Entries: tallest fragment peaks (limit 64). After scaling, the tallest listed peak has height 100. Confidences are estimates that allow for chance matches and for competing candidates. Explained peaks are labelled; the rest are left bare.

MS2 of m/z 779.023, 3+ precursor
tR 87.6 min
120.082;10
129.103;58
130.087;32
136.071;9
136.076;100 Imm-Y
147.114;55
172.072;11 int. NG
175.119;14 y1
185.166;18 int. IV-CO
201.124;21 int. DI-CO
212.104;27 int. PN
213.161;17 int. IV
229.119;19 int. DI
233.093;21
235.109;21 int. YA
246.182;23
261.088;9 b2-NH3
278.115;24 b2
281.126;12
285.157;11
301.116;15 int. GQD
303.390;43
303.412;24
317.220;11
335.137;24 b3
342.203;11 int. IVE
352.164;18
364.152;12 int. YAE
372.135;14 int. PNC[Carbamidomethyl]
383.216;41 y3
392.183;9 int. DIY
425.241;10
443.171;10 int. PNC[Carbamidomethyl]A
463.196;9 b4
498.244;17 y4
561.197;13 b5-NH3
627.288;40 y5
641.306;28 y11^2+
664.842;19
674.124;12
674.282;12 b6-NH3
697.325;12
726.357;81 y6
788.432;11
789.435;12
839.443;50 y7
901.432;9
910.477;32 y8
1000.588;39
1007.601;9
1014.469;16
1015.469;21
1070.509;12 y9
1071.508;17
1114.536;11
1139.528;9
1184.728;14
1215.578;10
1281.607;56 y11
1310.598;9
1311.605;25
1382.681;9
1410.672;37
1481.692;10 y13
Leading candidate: YNGQDIYAEPNC[Carbamidomethyl]AIVEDHAR 99%
Modified residues: carbamidomethylation on C12
Elemental formula: C99H147N29O35S
Calculated monoisotopic mass: 2334.0335 Da
Organism: Drosophila melanogaster
Measured neutral mass: 2334.047 Da
Termini: one end was not made by the enzyme

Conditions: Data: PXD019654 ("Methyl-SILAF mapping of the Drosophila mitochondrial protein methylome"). The specimen is from Drosophila melanogaster. Proteins were proteolysed with trypsin. Fragmentation = HCD.